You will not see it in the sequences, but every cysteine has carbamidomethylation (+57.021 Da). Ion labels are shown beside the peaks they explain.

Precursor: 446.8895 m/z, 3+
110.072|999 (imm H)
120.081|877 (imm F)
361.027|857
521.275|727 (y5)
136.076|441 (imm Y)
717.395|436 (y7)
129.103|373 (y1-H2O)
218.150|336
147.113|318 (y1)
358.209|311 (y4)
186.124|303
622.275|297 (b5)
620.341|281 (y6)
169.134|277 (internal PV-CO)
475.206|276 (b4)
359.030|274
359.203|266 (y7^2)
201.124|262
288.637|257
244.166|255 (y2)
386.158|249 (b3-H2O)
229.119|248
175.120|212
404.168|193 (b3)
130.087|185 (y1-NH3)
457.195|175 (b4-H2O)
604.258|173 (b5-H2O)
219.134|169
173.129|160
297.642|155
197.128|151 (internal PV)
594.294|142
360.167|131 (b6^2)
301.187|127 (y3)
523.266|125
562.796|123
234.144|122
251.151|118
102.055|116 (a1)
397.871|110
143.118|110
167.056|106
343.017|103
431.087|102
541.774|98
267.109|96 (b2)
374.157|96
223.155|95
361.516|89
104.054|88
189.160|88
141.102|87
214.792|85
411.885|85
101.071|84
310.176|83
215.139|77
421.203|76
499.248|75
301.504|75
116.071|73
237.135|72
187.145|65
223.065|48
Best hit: EHHAFPVYGGPK
Confidence: 0.99
Theoretical neutral mass: 1337.6517 Da; Mass error: -3.7 ppm; Matched intensity: 57%; Source protein: SR-related CTD associated factor 8 (SCAF8, A0A8V0XSV1); Residues: 1193-1204; Protein's organism: Gallus gallus; Measured neutral mass: 1337.647 Da

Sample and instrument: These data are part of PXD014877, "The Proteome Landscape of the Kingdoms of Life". Sample conditions: organism: Gallus gallus; fraction: high-pH fraction 7. Protease for the digest: trypsin. The fragmentation method was HCD, and the measurements were made on Q Exactive.